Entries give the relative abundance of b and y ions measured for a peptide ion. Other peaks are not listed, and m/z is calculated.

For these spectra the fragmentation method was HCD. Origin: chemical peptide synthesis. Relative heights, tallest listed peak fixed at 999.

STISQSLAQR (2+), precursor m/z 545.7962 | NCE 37
175.12 370 "y1"
189.09 180 "b2"
302.17 30 "b3"
303.18 60 "y2"
374.21 130 "y3"
389.20 30 "b4"
487.30 110 "y4"
574.33 500 "y5"
702.39 450 "y6"
789.42 999 "y7"
902.51 240 "y8"

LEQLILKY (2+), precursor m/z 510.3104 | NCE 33
182.08 420 "y1"
243.13 759 "b2"
268.68 20 "y4^2+"
310.18 999 "y2"
371.19 809 "b3"
389.25 20 "y6^2+"
423.26 559 "y3"
484.28 500 "b4"
536.34 340 "y4"
597.36 230 "b5"
649.43 320 "y5"
710.44 30 "b6"
777.49 470 "y6"
906.53 360 "y7"

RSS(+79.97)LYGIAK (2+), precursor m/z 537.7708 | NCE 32
147.11 999 "y1"
218.15 969 "y2"
244.14 130 "b2"
276.16 60 "y5^2+"
331.23 110 "y3"
388.26 150 "y4"
411.14 60 "b3"
551.32 100 "y5"
664.40 60 "y6"
687.29 170 "b5"
744.31 739 "b6"
857.39 480 "b7"
928.43 240 "b8"

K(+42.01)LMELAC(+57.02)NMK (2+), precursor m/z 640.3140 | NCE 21
147.11 40 "y1"
278.15 30 "y2"
284.20 559 "b2"
392.20 50 "y3"
415.24 200 "b3"
498.72 20 "y8^2+"
544.28 150 "b4"
552.23 140 "y4"
623.26 310 "y5"
657.36 120 "b5"
728.40 60 "b6"
736.35 230 "y6"
865.39 320 "y7"
888.43 20 "b7"
996.43 999 "y8"
1002.47 30 "b8"
1109.52 100 "y9"
1133.52 30 "b9"

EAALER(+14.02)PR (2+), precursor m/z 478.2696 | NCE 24
175.12 90 "y1"
201.09 170 "b2"
272.12 150 "b3"
272.17 210 "y2"
342.71 60 "y5^2+"
378.23 250 "y6^2+"
385.21 70 "b4"
413.75 999 "y7^2+"
442.29 430 "y3"
514.25 170 "b5"
571.33 110 "y4"
684.37 130 "b6"
755.45 80 "y6"
781.42 30 "b7"

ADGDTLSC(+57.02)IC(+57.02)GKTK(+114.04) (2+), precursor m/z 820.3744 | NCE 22
261.16 310 "y1"
359.12 110 "b4"
362.20 290 "y2"
460.17 100 "b5"
547.32 430 "y4"
573.25 300 "b6"
641.32 190 "y10^2+"
707.35 589 "y5"
727.34 320 "y12^2+"
933.40 160 "b9"
980.47 300 "y7"
1067.50 999 "y8"
1093.43 150 "b10"
1180.58 220 "y9"
1278.55 170 "b12"
1281.63 130 "y10"
1379.59 210 "b13"

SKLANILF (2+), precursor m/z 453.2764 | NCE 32
166.09 999 "y1"
216.13 120 "b2"
279.17 160 "y2"
314.19 30 "b6^2+"
329.22 100 "b3"
400.26 90 "b4"
514.30 450 "b5"
627.38 879 "b6"
740.47 110 "b7"

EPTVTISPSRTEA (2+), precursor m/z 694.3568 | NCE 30
227.10 30 "b2"
328.15 50 "b3"
330.67 10 "y6^2+"
427.22 50 "b4"
528.27 40 "b5"
563.28 20 "y5"
629.84 50 "y12^2+"
641.35 20 "b6"
649.83 20 "b12^2+"
660.33 539 "y6"
747.36 999 "y7"
860.45 519 "y8"
961.49 919 "y9"
1060.56 120 "y10"
1161.61 100 "y11"